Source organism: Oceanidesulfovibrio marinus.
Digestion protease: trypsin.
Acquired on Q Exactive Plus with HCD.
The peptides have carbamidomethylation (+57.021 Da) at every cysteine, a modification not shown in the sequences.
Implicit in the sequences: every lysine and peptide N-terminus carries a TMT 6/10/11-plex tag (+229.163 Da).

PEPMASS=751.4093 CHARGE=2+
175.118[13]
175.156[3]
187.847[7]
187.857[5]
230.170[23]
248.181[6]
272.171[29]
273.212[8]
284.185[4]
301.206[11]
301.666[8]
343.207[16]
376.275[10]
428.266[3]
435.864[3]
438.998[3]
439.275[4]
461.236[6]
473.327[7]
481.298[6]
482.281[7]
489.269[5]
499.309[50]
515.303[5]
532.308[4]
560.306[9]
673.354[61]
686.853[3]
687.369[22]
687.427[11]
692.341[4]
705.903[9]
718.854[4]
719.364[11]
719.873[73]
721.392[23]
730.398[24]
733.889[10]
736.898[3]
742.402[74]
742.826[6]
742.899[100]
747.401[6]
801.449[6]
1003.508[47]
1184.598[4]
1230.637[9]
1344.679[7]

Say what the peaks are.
{"y1": 175.12, "cleaved tag": 230.17, "y2": 272.17, "a1": 273.21, "b1": 301.21, "y3": 428.27, "b2": 461.24, "y4-H2O": 481.30, "y4-NH3": 482.28, "y4": 499.31, "a3": 532.31, "b3": 560.31, "p-H2O 2+": 742.40, "p-NH3 2+": 742.90, "b5": 801.45, "b7": 1003.51, "b9": 1230.64}

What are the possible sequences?
ACVIQSDARPR
Chance of being right: 0.99

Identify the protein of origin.
4Fe-4S dicluster domain-containing protein (E8L03_11885, A0ABX6NG82), residues 92 to 102; number of other genes with the same peptide: 1.